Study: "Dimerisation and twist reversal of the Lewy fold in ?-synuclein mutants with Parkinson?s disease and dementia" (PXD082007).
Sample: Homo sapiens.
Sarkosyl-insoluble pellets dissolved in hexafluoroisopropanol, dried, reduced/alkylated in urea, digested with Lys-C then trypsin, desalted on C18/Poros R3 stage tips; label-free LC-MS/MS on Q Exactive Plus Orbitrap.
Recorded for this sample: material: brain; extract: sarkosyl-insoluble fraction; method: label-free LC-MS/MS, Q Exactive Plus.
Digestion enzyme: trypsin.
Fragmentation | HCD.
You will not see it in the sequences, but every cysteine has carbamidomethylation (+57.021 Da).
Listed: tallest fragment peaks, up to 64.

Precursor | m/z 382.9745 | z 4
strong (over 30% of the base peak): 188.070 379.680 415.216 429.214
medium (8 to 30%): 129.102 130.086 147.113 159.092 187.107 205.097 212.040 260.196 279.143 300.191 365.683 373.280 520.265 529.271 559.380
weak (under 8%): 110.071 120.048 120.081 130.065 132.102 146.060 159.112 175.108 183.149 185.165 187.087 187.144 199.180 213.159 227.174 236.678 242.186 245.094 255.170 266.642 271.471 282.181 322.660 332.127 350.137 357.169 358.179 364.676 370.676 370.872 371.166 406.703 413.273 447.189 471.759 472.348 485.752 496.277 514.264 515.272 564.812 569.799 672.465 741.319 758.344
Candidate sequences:
#1 RERDSNVLSVIIK (0.99)
PTMs: none
Elemental formula: C65H117N21O21
Calculated mass: 1527.8733 Da
Error: -2.9 ppm
Backbone bonds with an ion: 9 of 12
Observed mass: 1527.869 Da
Assigned peaks: {"y1": 147.11, "y2": 260.20, "y3": 373.28, "y3^2": 187.14, "y4": 472.35, "y4^2": 236.68, "y5": 559.38, "y6": 672.47, "b4^2": 279.14, "b5^2": 322.66, "b6^2": 379.68, "b7^2": 429.21, "b8^2": 485.75, "b9^2": 529.27, "y1-H2O": 129.10, "y1-NH3": 130.09, "y2-H2O": 242.19, "b6-NH3": 741.32, "b6-H2O^2": 370.68, "b6-NH3^2": 371.17, "b9-H2O^2": 520.27, "b10-H2O^2": 569.80, "internal-SV-CO": 159.11, "internal-VL-CO": 185.17, "internal-SV": 187.11, "internal-II-CO": 199.18, "internal-VL": 213.16, "internal-II": 227.17, "internal-VLS-H2O": 282.18, "internal-VLS": 300.19, "internal-LSVI": 413.27}